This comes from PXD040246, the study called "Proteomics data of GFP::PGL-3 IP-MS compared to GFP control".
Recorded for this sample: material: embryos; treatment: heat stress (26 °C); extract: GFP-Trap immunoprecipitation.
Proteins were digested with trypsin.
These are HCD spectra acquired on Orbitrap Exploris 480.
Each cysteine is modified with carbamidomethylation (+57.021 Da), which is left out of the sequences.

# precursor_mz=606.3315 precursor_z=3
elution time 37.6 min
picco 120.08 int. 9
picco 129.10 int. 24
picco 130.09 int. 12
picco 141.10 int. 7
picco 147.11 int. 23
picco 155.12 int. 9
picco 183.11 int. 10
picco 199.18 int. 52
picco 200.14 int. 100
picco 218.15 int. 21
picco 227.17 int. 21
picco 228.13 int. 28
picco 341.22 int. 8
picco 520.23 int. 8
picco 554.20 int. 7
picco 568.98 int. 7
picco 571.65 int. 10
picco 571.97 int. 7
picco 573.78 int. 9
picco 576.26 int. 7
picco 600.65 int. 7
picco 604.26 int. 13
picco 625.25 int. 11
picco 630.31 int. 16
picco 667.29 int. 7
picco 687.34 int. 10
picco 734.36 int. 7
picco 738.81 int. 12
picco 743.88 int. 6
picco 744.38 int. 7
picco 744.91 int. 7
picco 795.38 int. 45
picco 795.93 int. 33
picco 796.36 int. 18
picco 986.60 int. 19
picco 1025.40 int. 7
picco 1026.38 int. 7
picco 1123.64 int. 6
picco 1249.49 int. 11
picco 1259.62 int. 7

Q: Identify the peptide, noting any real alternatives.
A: NITNNHHPQFLGLIAK
Confidence in the match: confident, 99%
Close rivals: -

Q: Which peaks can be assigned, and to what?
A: 120.08: F immonium, 129.10: y1-H2O, 130.09: y1-NH3, 147.11: y1, 199.18: internal LI-CO, 200.14: a2, 218.15: y2, 227.17: internal LI, 228.13: b2, 520.23: b9-NH3++, 687.34: b12++, 743.88: b13++, 744.38: b13++ isotope, 744.91: y13++, 986.60: y9

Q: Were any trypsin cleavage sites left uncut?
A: No.

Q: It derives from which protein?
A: Aspartyl aminopeptidase (dnpp-1, Q19087), residues 210 to 225.

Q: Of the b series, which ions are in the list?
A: b2, b12 and b13.

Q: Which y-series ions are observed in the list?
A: y1, y2, y9 and y13.